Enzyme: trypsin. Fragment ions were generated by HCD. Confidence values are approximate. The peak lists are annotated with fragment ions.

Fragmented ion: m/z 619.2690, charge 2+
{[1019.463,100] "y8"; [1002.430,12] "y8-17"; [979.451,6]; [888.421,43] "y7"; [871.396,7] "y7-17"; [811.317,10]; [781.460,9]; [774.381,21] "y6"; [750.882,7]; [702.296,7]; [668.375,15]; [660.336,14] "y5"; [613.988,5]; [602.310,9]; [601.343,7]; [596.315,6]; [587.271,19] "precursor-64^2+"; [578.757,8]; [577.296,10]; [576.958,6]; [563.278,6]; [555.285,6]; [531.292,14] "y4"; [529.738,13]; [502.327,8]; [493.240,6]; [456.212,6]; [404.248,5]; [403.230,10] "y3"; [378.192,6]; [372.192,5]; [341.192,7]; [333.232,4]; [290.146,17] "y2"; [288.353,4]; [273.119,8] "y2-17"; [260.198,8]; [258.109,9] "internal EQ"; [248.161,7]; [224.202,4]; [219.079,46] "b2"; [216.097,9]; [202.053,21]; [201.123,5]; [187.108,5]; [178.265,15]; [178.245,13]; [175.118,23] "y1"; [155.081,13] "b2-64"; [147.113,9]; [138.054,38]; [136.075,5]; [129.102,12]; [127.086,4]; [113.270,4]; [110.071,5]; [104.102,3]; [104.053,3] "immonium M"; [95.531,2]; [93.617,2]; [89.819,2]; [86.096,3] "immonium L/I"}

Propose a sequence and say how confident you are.
AM[Oxidation]MNNEQIDR
Assignment confidence: 99%
Close rivals: none in contention

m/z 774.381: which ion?
m/z 774.381 is due to y6, that is, the last 6 residues (NEQIDR), charge 1+.

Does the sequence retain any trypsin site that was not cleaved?
It has none.

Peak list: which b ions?
b2.

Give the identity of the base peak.
It is y8 at m/z 1019.463: the last 8 residues (MNNEQIDR), charge 1+.